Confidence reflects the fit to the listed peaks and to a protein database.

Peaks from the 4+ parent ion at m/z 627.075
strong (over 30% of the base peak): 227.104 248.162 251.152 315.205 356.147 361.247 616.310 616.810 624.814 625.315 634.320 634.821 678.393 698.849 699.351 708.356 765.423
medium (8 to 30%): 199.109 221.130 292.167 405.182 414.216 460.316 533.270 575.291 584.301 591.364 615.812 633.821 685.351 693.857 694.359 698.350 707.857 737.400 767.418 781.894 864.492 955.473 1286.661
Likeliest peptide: VAYKGEDKTFFPEEVSSMVLTK
Conf.: good
Other possibilities: -
Modified residues: none
Formula: C114H177N25O36S
Calculated mass: 2504.2509 Da
Share of listed intensity explained: 30%
Bonds covered: 8 of 21
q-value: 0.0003
From protein: Heat shock 70 kDa protein cognate 4 (BmHSC70-4, Q8N0P2)
Protein positions: 105-126
Neutral mass: 2504.271 Da
Peak labels: {"248.16": "y2", "361.25": "y3", "460.32": "y4", "591.36": "y5", "678.39": "y6", "765.42": "y7", "864.49": "y8", "1286.66": "b11", "634.82": "b11-H2O^2", "356.15": "internal-PEE", "405.18": "internal-VSSM"}

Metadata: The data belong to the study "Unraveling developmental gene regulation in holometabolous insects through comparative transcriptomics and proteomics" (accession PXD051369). The sample comes from Bombyx mori. Recorded for this sample: material: whole animal; time: egg, freshly laid (white); stage: egg. Protease for the digest: trypsin. Measured on Orbitrap Exploris 480 (HCD).